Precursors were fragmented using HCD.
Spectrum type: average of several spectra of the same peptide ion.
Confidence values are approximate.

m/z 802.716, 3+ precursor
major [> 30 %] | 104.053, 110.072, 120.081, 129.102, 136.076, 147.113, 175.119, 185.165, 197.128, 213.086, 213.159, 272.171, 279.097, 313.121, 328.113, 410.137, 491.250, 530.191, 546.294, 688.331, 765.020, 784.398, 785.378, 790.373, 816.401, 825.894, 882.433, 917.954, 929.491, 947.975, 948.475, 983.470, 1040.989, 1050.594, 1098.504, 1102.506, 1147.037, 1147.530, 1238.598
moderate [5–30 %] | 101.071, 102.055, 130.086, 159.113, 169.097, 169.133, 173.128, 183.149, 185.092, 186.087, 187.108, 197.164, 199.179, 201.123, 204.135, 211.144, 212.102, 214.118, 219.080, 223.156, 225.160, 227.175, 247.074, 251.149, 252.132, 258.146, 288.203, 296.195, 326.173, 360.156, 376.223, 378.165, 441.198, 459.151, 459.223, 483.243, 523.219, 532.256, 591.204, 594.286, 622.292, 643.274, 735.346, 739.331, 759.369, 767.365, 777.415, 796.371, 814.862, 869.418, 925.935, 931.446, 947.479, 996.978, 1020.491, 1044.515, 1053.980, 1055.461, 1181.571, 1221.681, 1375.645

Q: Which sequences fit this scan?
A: (+14.02)-VPDDMAIAGFHGHDIGQVMEPR
Assignment confidence: near certain, 99%

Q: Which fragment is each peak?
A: 175.119 -> y1, 272.171 -> y2, 532.256 -> y4, 816.401 -> y7, 929.491 -> y8, 1044.515 -> y9, 1181.571 -> y10, 1238.598 -> y11, 1375.645 -> y12, 688.331 -> y12^2, 790.373 -> y14^2, 825.894 -> y15^2, 882.433 -> y16^2, 917.954 -> y17^2, 983.470 -> y18^2, 1040.989 -> y19^2, 1098.504 -> y20^2, 1147.037 -> y21^2, 765.020 -> y21^3, 211.144 -> b2, 326.173 -> b3, 441.198 -> b4, 643.274 -> b6, 739.331 -> b14^2, 183.149 -> a2, 328.113 -> internal PDD, 360.156 -> internal VME, 459.151 -> internal PDDM, 530.191 -> internal PDDMA, 101.071 -> imm. Q, 102.055 -> imm. E, 104.053 -> imm. M, 110.072 -> imm. H, 120.081 -> imm. F, 1147.530 -> y21^2 iso1